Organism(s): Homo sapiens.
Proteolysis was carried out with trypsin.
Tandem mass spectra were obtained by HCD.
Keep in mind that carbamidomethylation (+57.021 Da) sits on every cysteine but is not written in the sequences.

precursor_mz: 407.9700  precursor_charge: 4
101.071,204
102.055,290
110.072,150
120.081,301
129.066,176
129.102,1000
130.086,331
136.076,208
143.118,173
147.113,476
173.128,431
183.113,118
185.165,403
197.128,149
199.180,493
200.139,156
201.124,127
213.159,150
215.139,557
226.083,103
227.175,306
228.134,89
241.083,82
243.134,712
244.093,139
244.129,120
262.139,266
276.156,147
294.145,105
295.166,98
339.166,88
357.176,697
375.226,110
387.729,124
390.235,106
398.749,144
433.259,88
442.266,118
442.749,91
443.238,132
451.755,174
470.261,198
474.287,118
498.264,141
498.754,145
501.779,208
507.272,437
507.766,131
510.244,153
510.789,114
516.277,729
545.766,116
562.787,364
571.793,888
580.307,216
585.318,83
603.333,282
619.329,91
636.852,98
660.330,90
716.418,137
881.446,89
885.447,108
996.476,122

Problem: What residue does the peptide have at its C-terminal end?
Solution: K, lysine.

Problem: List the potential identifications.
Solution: IENLQEQLRDKDK (0.99)

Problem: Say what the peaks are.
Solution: 101.071 -> Imm-Q; 102.055 -> Imm-E; 129.102 -> y1-H2O; 130.086 -> y1-NH3; 147.113 -> y1; 200.139 -> internal NL-CO; 215.139 -> a2; 226.083 -> internal EN-H2O; 228.134 -> internal NL; 243.134 -> b2; 244.093 -> internal EN; 244.129 -> y2-H2O; 262.139 -> y2; 339.166 -> b3-H2O; 357.176 -> b3; 387.729 -> y6(2+); 390.235 -> y3; 442.266 -> a4; 442.749 -> y7-H2O(2+); 443.238 -> y7-NH3(2+); 451.755 -> y7(2+); 470.261 -> b4; 507.272 -> y8-H2O(2+); 507.766 -> y8-NH3(2+); 516.277 -> y8(2+); 571.793 -> y9-NH3(2+); 580.307 -> y9(2+); 636.852 -> y10(2+)

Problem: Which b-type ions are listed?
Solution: b2, b3 and b4.